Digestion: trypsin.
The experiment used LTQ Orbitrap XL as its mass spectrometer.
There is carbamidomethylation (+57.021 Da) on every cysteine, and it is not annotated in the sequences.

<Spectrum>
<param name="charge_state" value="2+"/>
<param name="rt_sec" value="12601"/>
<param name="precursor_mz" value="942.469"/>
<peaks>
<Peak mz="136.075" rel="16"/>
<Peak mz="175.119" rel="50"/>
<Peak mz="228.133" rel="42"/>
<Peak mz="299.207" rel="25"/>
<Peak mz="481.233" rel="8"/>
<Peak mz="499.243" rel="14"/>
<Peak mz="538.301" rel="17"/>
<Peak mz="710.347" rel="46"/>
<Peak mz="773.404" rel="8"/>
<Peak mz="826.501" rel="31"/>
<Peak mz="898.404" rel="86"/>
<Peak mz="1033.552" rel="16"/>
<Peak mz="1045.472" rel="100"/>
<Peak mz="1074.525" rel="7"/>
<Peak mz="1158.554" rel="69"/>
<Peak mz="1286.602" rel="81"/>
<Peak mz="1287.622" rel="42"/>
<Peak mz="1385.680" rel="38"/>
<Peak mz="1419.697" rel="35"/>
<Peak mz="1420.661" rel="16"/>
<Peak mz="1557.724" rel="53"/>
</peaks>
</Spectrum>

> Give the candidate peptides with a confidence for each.
LGGVGDVQLFGMGDYSLR - 99%

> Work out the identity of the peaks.
imm(Y) = 136.075, y1 = 175.119, b3 = 228.133, b6-H2O = 481.233, b6 = 499.243, y4 = 538.301, y6 = 710.347, y8 = 898.404, y9 = 1045.472, y10 = 1158.554, y11 = 1286.602, y12 = 1385.680, y14 = 1557.724

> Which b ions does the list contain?
b3 and b6.

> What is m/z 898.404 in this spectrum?
At m/z 898.404: y8, corresponding to the last 8 residues (GMGDYSLR), charge 1+.